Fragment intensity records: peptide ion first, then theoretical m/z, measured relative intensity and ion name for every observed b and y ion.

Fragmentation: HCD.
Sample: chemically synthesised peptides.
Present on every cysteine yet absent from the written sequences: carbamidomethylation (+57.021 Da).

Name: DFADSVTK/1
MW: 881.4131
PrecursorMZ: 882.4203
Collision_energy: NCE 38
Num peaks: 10
147.113 215 y1+
248.160 605 y2+
263.103 999 b2+
334.140 393 b3+
347.229 83 y3+
434.261 152 y4+
449.167 183 b4+
536.199 125 b5+
549.288 59 y5+
620.325 32 y6+

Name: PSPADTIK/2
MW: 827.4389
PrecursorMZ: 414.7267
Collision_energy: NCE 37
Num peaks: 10
147.113 594 y1+
185.092 690 b2+
260.197 160 y2+
322.684 452 y6++
361.245 365 y3+
468.209 90 b5+
476.271 295 y4+
547.309 430 y5+
644.361 999 y6+
731.393 586 y7+

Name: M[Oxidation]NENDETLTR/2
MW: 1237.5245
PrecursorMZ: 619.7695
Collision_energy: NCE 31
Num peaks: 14
175.119 206 y1+
262.086 504 b2+
276.167 322 y2+
389.251 257 y3+
391.128 268 b3+
490.298 436 y4+
505.171 34 b4+
546.252 16 y9++
619.341 402 y5+
734.368 435 y6+
749.241 11 b6+
848.411 999 y7+
977.453 608 y8+
1091.496 250 y9+

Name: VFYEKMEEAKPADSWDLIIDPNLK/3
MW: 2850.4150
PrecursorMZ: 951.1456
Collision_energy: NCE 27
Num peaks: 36
147.113 68 y1+
247.144 208 b2+
260.197 69 y2+
410.207 104 b3+
471.293 999 y4+
539.250 95 b4+
586.320 155 y5+
667.345 63 b5+
676.831 33 b11++
699.404 284 y6+
769.863 108 b13++
798.385 107 b6+
798.917 205 y14++
812.488 204 y7+
862.965 84 y15++
925.572 221 y8+
927.428 96 b7+
963.004 60 y17++
963.933 233 b16++
1020.475 143 b17++
1027.526 44 y18++
1040.599 200 y9+
1056.471 86 b8+
1077.017 210 b18++
1093.046 202 y19++
1127.508 188 b9+
1157.093 111 y20++
1191.072 301 b20++
1221.615 55 y21++
1226.678 42 y10+
1255.603 178 b10+
1303.146 105 y22++
1313.710 90 y11+
1423.693 31 b12+
1428.737 57 y12+
1596.827 144 y14+

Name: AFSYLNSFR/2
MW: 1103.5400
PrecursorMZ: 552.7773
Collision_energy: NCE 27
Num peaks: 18
175.119 41 y1+
219.113 304 b2+
306.145 104 b3+
318.677 6 y5++
322.187 37 y2+
400.208 18 y6++
409.219 85 y3+
443.725 27 y7++
469.208 13 b4+
517.259 35 y8++
523.262 282 y4+
582.292 11 b5+
636.346 348 y5+
696.335 3 b6+
783.367 6 b7+
799.410 242 y6+
886.442 999 y7+
1033.510 17 y8+